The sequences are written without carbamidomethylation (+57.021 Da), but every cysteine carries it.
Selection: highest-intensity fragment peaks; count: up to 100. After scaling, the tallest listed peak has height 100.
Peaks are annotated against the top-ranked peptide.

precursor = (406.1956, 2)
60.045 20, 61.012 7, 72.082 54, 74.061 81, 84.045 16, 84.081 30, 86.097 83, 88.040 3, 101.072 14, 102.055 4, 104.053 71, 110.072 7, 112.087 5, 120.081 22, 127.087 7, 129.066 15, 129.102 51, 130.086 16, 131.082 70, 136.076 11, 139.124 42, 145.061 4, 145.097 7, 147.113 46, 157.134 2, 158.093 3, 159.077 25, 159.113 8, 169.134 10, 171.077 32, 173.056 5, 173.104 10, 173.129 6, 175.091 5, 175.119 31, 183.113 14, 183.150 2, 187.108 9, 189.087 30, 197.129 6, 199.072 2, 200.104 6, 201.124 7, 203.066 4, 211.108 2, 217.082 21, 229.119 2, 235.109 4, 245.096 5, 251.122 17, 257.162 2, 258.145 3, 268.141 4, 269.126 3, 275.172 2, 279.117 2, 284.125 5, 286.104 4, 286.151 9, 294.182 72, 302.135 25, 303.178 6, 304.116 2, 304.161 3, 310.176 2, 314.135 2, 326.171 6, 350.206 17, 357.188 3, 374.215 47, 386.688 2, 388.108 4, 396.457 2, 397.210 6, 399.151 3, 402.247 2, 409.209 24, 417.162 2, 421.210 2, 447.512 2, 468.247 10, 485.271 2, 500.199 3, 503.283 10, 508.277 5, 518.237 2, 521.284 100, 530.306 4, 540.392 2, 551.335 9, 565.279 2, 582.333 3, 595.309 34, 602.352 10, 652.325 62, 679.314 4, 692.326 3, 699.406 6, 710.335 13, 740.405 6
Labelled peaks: 147.11 -> y1 +K, 294.18 -> y2 +F, 595.31 -> y5 +AET, 710.34 -> y6 +D, 217.08 -> b2 +TD, 417.16 -> b4 +AE, 129.10 -> y1-H2O, 130.09 -> y1-NH3, 692.33 -> y6-H2O, 199.07 -> b2-H2O, 399.15 -> b4-H2O, 500.20 -> b5-H2O, 74.06 -> a1, 189.09 -> a2, 284.13 -> internal AET-H2O, 302.14 -> internal AET, 84.05 -> E-H2O immonium, 84.08 -> K-NH3 immonium, 88.04 -> D immonium, 102.06 -> E immonium, 120.08 -> F immonium
Proposed peptide: TDAETFK, 98%
Molecular formula: C35H54N8O14
Calculated mass: 810.3759 Da
Intensity explained: 32%
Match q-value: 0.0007
Protein: Uncharacterized protein (SAMN04487977_10263, A0A1H9C6H4)
Location: 147-153
Residues whose order the peaks leave open: A3-E4

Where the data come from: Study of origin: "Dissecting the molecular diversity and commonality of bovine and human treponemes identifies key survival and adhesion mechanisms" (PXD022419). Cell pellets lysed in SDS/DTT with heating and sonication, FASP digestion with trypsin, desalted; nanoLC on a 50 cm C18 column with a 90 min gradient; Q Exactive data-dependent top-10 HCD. Conditions of this sample: organism: Treponema phagedenis; material: cell pellet. Cleaved with trypsin. Mass spectrometer: Q Exactive.